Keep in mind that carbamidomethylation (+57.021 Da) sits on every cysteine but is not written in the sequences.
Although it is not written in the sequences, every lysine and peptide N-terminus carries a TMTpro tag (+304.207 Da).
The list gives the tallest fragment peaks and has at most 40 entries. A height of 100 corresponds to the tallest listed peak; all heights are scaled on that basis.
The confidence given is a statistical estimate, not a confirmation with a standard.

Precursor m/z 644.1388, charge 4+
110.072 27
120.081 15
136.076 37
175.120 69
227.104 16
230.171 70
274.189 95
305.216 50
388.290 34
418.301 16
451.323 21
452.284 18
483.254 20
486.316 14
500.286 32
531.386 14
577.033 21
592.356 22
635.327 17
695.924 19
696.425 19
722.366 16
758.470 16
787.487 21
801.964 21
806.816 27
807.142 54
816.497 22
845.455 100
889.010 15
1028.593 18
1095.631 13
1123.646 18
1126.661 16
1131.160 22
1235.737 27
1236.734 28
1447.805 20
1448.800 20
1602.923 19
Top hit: FSKPDLKPFTPEVR
Chance of being right: 99%
Chemical formula: C102[13C]21H196N22[15N]6O30 | Calculated monoisotopic mass: 2572.5199 Da | Bond coverage: 7 of 13 | Protein match: Microtubule-associated protein 1A (Map1a, Q9QYR6) | Species: Mus musculus | Observed mass: 2572.526 Da | Residues the ladder does not order: S2-K3, P4-D5, L6-K7, P8-T10, P11-E12
Fragment annotation: 120.081: imm(F), 175.120: y1, 227.104: internal PE, 274.189: y2, 305.216: tag ion, 452.284: b1, 483.254: y4-17, 486.316: b3^2, 500.286: y4, 577.033: b7^3, 592.356: b5^2, 695.924: y9^2, 696.425: y9^2+i, 801.964: y11^2, 845.455: y7, 1602.923: y11

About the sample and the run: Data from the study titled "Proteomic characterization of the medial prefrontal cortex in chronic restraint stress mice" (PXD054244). The sample comes from Mus musculus. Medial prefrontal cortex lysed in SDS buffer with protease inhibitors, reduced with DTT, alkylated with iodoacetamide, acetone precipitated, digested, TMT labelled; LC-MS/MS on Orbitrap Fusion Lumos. Recorded for this sample: material: medial prefrontal cortex. Proteolytic enzyme: trypsin. Spectra were acquired on Orbitrap Fusion Lumos.